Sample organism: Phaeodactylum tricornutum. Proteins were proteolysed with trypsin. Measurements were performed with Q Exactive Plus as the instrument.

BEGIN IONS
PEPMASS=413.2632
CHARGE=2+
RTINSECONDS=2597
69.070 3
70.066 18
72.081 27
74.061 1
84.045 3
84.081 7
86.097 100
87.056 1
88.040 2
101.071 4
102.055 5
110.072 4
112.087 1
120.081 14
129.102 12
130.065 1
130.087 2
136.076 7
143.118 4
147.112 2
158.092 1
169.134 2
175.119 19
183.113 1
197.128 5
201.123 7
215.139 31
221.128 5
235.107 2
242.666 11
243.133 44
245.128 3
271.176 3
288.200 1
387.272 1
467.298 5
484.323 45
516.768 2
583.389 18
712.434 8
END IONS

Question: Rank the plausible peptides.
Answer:
- IEVPVLR, firm, 99%

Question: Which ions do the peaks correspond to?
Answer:
  70.066 Imm-P
  72.081 Imm-V
  84.045 Imm-E-H2O
  86.097 Imm-L/I
  102.055 Imm-E
  112.087 Imm-R-NH3
  158.092 y1-NH3
  169.134 int. VP-CO
  175.119 y1
  197.128 int. VP
  215.139 a2
  242.666 y4++
  243.133 b2
  271.176 y2-NH3
  288.200 y2
  387.272 y3
  467.298 y4-NH3
  484.323 y4
  583.389 y5
  712.434 y6